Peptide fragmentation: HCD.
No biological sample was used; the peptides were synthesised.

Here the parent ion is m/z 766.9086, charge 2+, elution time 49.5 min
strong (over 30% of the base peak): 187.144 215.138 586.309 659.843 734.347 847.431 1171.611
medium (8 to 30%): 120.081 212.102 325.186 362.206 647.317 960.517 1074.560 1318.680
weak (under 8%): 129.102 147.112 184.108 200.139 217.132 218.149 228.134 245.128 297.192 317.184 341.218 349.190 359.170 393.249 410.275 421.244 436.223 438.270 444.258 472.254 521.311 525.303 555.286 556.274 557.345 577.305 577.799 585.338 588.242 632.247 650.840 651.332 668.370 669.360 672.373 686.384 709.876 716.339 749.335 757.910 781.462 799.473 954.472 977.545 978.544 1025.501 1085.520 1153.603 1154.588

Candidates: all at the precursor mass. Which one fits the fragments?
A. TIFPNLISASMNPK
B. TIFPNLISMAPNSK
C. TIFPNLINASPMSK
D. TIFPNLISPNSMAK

Candidate D. b and y ions that find a matching peak: 14 for A, 14 for B, 13 for C and 17 for D.

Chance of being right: 0.99
What each peak is: 120.081 imm. F | 129.102 y1-H2O+ | 147.112 y1+ | 184.108 PN-CO internal | 187.144 a2+ | 200.139 y2-H2O+ | 212.102 PN internal | 215.138 b2+ | 217.132 FP-CO internal | 218.149 y2+ | 228.134 NL internal | 245.128 FP internal | 325.186 PNL internal | 341.218 NLI internal | 349.190 y3+ | 359.170 FPN internal | 362.206 b3+ | 436.223 y4+ | 438.270 PNLI internal | 472.254 IFPN internal | 525.303 PNLIS internal | 555.286 b5-H2O+ | 556.274 b5-NH3+ | 577.305 y11-H2O++ | 577.799 y11-NH3++ | 586.309 y11++ | 647.317 y6+ | 650.840 y12-H2O++ | 651.332 y12-NH3++ | 659.843 y12++ | 668.370 b6-H2O+ | 669.360 b6-NH3+ | 686.384 b6+ | 716.339 y7-H2O+ | 734.347 y7+ | 757.910 precursor-H2O++ | 781.462 b7-H2O+ | 799.473 b7+ | 847.431 y8+ | 960.517 y9+ | 1074.560 y10+ | 1153.603 y11-H2O+ | 1154.588 y11-NH3+ | 1171.611 y11+ | 1318.680 y12+